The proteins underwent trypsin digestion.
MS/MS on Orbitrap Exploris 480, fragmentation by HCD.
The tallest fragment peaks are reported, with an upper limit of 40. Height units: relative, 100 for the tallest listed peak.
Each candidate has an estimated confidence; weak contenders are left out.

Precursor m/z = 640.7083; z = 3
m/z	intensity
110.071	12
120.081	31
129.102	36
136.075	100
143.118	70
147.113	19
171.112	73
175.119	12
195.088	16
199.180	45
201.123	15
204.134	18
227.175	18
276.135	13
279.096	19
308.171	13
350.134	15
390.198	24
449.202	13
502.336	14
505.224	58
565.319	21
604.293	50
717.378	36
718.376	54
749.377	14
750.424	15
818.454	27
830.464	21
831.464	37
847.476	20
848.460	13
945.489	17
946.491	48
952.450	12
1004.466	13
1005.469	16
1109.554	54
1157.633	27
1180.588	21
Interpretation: LIGHITKPELGC[+57.0215]VLITR (90%)
Formula: C86H150N24O23S | Calculated monoisotopic mass: 1919.1026 Da | Error: +0.2 ppm | Matched intensity: 17% | Source protein: Thiamine-monophosphate kinase (thiL, A0A3E4KQN7) | Order not shown by the fragments: G3-K7, P8-L10, G11-V13, L14-T16
Ions assigned:
110.071: Imm-H
175.119: y1
199.180: a2
227.175: b2
502.336: y4
565.319: y15 3+
818.454: y7
847.476: y15 2+
1157.633: y10